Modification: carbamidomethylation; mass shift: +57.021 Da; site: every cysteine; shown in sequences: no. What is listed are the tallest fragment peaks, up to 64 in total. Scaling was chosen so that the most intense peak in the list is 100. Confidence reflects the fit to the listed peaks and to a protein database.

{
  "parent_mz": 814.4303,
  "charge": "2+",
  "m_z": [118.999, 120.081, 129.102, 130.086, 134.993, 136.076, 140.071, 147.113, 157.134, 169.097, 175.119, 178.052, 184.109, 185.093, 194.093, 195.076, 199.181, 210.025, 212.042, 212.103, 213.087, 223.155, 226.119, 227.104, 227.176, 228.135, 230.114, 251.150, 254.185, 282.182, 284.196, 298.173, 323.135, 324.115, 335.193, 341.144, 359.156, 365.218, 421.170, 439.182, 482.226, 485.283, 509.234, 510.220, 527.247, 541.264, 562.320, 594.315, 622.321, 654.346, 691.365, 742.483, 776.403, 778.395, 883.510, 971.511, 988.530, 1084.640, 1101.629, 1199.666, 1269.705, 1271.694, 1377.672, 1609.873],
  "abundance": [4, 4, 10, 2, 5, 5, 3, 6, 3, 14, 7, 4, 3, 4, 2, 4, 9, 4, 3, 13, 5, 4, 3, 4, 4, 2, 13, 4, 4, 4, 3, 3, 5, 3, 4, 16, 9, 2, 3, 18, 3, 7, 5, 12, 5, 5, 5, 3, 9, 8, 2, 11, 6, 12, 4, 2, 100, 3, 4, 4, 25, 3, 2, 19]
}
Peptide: QTEPAIPISENISTK
Match confidence: secure
PTMs: none
Formula: C70H118N18O26
Error: -0.3 ppm
Matched intensity: 65%
Source protein: SAGA complex/transcription factor TFIID complex subunit TAF12 (TAF12, Q03761)
Observed mass: 1626.846 Da
Residues whose order the peaks leave open: Q1-T2, P4-A5, P7-I8, N11-I12, S13-T14
Fragment assignments:
y1-H2O 129.102
y1-NH3 130.086
y1 147.113
int. PA 169.097
b2-H2O 212.103
b2-NH3 213.087
int. EP 227.104
int. NI 228.135
b2 230.114
int. PAI 282.182
y3 335.193
b3-H2O 341.144
b3 359.156
b4-NH3 439.182
b5-H2O 509.234
b5-NH3 510.220
b5 527.247
int. PISEN 541.264
y5 562.320
b6-H2O 622.321
int. PISENI 654.346
y6 691.365
y7 778.395
y9-NH3 971.511
y9 988.530
y12 1269.705

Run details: The study covers Chlamydomonas reinhardtii and Saccharomyces cerevisiae. Enzyme: trypsin. Data were collected on Q Exactive HF. Fragments with a clear isotope pattern were recalculated as singly charged ions.